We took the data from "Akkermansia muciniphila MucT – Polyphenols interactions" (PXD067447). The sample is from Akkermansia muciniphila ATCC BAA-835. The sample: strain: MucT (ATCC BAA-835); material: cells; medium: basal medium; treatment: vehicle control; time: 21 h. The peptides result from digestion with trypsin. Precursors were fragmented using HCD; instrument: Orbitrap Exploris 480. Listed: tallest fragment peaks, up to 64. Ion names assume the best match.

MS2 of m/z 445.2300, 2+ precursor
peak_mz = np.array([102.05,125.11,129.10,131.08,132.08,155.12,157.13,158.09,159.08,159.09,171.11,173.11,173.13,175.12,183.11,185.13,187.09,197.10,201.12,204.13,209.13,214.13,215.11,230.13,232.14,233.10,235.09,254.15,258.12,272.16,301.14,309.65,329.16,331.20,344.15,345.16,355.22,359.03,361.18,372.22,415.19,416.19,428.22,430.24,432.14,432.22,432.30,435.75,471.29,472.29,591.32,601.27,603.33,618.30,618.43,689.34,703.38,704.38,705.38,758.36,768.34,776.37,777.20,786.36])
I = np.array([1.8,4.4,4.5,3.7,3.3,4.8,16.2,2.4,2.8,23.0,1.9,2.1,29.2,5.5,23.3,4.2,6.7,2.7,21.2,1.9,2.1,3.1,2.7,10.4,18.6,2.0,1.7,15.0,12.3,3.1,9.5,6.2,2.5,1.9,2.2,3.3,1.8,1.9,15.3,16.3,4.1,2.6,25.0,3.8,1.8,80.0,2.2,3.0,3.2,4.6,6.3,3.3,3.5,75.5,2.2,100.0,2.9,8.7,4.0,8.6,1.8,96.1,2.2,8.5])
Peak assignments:
- y1 +R, 175.12
- y2 +G, 232.14
- y3 +E, 361.18
- y4 +A, 432.22
- y5 +W, 618.30
- y5^2+, 309.65
- y6 +A, 689.34
- y7 +S, 776.37
- b2 +LS, 201.12
- b3 +A, 272.16
- y1-17, 158.09
- y2-18, 214.13
- y2-17, 215.11
- y3-17, 344.15
- y4-17, 415.19
- y5-17, 601.27
- y5-17^2+, 301.14
- y7-18, 758.36
- b2-18, 183.11
- b3-18, 254.15
- a2, 173.13
- internal-SA-28, 131.08
- internal-SA, 159.08
- internal-AW-28, 230.13
- internal-AW, 258.12
- internal-AWA, 329.16
- internal-SAW, 345.16
- immonium E, 102.05
- immonium W, 159.09
Likeliest peptide: LSAWAEGR
Assignment confidence: high
Mods: none
Formula: C39H60N12O12
Error: +0.1 ppm
Explained intensity: 78%
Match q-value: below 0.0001
Neutral mass: 888.445 Da